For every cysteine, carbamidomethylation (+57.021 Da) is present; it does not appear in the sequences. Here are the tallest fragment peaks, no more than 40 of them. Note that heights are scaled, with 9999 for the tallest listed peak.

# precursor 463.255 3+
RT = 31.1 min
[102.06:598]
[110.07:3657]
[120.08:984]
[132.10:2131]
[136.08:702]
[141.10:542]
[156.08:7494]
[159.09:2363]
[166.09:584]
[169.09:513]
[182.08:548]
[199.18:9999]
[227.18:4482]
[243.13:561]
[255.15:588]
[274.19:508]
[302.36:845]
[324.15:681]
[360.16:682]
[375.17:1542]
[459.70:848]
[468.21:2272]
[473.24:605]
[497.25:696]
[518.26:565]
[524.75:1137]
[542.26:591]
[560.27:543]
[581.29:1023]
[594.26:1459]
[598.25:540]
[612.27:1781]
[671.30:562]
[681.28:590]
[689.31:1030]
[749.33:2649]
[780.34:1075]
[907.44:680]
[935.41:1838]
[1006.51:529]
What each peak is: 156.08 (y1); 255.15 (y2); 497.25 (y4); 612.27 (y5); 749.33 (y6); 375.17 (y6^2+); 935.41 (y7); 468.21 (y7^2+); 524.75 (y8^2+); 581.29 (y9^2+); 227.18 (b2); 594.26 (y5-18); 459.70 (y7-17^2+); 199.18 (a2); 324.15 (internal WH); 110.07 (imm H); 159.09 (imm W)
Top candidate: ILIIWHDNQVH, 0.99
Monoisotopic mass: 1386.7408 Da
Share of listed intensity explained: 73%
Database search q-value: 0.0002
Measured neutral mass: 1386.743 Da
Specificity: one end was not made by the enzyme
Order taken from the database: N8-Q9

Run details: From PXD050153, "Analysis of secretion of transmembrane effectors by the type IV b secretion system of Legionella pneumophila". The sample analysed here came from Legionella pneumophila. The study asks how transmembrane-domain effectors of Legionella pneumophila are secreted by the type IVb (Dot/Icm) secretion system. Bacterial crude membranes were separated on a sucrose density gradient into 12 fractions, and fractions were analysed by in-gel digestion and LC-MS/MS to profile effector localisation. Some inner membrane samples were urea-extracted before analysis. Digest: trypsin. Precursors were fragmented using HCD; instrument: Q Exactive.